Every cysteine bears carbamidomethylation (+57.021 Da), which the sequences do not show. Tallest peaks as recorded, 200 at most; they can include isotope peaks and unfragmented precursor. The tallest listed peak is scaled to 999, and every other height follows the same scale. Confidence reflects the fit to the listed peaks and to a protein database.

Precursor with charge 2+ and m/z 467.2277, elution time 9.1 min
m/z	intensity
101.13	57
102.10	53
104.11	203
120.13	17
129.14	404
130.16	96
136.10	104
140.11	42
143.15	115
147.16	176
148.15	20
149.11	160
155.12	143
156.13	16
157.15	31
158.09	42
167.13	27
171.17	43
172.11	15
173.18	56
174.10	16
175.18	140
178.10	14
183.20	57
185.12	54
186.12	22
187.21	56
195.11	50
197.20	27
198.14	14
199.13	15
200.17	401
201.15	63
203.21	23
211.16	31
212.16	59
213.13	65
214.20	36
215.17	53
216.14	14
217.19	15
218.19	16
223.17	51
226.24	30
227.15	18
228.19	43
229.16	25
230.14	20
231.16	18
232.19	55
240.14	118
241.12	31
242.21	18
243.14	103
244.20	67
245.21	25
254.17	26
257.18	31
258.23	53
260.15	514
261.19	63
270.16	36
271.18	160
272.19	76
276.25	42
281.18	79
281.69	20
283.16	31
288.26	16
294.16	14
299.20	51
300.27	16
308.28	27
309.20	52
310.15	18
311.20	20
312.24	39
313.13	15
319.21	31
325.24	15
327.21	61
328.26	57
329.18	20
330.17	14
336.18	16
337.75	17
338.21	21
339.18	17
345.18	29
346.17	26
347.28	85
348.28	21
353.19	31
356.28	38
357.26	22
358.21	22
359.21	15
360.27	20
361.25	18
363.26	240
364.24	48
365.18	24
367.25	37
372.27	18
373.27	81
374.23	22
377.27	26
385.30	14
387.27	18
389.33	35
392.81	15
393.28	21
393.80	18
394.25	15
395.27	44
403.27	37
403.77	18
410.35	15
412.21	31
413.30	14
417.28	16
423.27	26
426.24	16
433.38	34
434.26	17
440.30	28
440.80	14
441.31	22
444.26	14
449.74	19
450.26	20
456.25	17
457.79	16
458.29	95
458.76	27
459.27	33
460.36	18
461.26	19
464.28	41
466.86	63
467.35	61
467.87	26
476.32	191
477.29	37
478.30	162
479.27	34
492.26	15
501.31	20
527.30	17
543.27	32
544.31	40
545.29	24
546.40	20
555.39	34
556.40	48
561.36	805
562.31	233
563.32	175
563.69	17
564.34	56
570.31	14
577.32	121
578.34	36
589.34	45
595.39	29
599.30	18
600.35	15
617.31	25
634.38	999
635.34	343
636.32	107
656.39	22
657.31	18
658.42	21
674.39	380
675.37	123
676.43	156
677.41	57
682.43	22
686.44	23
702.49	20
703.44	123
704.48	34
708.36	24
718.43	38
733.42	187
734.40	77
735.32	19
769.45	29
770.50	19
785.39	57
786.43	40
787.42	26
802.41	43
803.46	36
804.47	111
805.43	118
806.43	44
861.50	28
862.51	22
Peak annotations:
175.18: y1
377.27: y3
464.28: y4
561.36: y5
674.39: y6
802.41: y7
260.15: b2
373.27: b3
243.14: b2-NH3
356.28: b3-NH3
232.19: a2
458.29: precursor-H2O²⁺
374.23: b3 M+1
562.31: y5 M+1
675.37: y6 M+1
Candidates, best first:
#1 MQLPSSDR	99%
Formula: C37H64N12O14S | Mass error: +2.4 ppm | Share of listed intensity explained: 21% | Bond coverage: 6 of 7 | From protein: Uncharacterized protein (Nmar_0056, A9A547) | Location: 114-121 | Measured neutral mass: 932.441 Da

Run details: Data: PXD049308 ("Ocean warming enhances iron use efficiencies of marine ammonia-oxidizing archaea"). The material is from Nitrosopumilus maritimus SCM1. Recorded for this sample: strain: SCM1; material: whole cells; medium: trace metal clean medium with 1 mM ammonia. Digest: trypsin. MS/MS acquired on Orbitrap Fusion. Expect fragment mass errors of up to 0.5 m/z.